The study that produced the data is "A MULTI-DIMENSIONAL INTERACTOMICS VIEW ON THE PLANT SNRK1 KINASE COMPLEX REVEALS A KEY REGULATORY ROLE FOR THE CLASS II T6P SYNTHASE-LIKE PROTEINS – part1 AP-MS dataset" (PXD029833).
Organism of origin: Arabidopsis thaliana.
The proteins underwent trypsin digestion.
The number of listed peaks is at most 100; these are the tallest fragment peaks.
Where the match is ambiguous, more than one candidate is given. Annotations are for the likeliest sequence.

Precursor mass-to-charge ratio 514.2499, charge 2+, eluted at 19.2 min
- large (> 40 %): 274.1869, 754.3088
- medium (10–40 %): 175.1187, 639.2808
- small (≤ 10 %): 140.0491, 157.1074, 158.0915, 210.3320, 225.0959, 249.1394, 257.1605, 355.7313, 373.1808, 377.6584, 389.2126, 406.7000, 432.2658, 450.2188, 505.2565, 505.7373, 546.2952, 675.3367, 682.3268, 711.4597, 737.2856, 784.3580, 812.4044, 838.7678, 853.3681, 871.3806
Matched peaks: 157.1074: y1-H2O, 158.0915: y1-NH3, 175.1187: y1, 257.1605: y2-NH3, 274.1869: y2, 377.6584: b6++, 389.2126: y3, 505.7373: parent-NH3++, 639.2808: b5, 737.2856: b6-NH3, 754.3088: b6, 853.3681: b7, 871.3806: y7
First choice: RHETDDVR [98%]
Mods: none | Error: +0.9 ppm | Bonds covered: 4 of 7 | Source protein: Pre-mRNA-splicing factor 38 (PRP38, Q8LB54) | Position in protein: 304-311 | Protein's organism: Arabidopsis thaliana | Measured neutral mass: 1026.485 Da